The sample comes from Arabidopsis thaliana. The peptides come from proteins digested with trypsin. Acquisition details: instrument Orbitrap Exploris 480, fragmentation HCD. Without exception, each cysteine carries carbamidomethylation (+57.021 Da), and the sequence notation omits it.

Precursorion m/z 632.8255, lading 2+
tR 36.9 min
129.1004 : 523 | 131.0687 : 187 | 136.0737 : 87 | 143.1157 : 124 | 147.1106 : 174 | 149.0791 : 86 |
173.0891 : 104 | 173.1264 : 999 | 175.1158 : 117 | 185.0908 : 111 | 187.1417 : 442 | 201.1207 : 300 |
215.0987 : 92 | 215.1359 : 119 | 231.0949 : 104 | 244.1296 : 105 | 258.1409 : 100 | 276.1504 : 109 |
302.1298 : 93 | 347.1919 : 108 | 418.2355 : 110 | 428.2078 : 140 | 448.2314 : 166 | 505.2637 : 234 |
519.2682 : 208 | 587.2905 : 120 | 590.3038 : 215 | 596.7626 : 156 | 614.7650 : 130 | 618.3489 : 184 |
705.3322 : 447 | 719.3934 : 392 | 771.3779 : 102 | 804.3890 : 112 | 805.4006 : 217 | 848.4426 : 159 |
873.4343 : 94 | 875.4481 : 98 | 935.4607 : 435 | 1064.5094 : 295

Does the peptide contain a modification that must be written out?
No.

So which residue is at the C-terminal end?
Residue: arginine (R).

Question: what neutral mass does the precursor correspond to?
Take the m/z, subtract 1.00728, multiply what remains by 2, and you get 1263.636 Da.

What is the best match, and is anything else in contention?
SLESETLSSGVR, probability 0.99

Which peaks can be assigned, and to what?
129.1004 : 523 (unassigned) | 131.0687 : 187 (unassigned) | 136.0737 : 87 (unassigned) | 143.1157 : 124 (unassigned) | 147.1106 : 174 (unassigned) | 149.0791 : 86 (unassigned) |
173.0891 : 104 (unassigned) | 173.1264 : 999 (a2) | 175.1158 : 117 (y1) | 185.0908 : 111 (unassigned) | 187.1417 : 442 (unassigned) | 201.1207 : 300 (b2) |
215.0987 : 92 (unassigned) | 215.1359 : 119 (unassigned) | 231.0949 : 104 (unassigned) | 244.1296 : 105 (unassigned) | 258.1409 : 100 (unassigned) | 276.1504 : 109 (unassigned) |
302.1298 : 93 (unassigned) | 347.1919 : 108 (unassigned) | 418.2355 : 110 (y4) | 428.2078 : 140 (unassigned) | 448.2314 : 166 (unassigned) | 505.2637 : 234 (y5) |
519.2682 : 208 (unassigned) | 587.2905 : 120 (unassigned) | 590.3038 : 215 (unassigned) | 596.7626 : 156 (unassigned) | 614.7650 : 130 (unassigned) | 618.3489 : 184 (y6) |
705.3322 : 447 (unassigned) | 719.3934 : 392 (y7) | 771.3779 : 102 (unassigned) | 804.3890 : 112 (unassigned) | 805.4006 : 217 (unassigned) | 848.4426 : 159 (y8) |
873.4343 : 94 (unassigned) | 875.4481 : 98 (unassigned) | 935.4607 : 435 (y9) | 1064.5094 : 295 (y10)

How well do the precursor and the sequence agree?
Theoretical m/z = 632.8226, thus error = +4.6 ppm.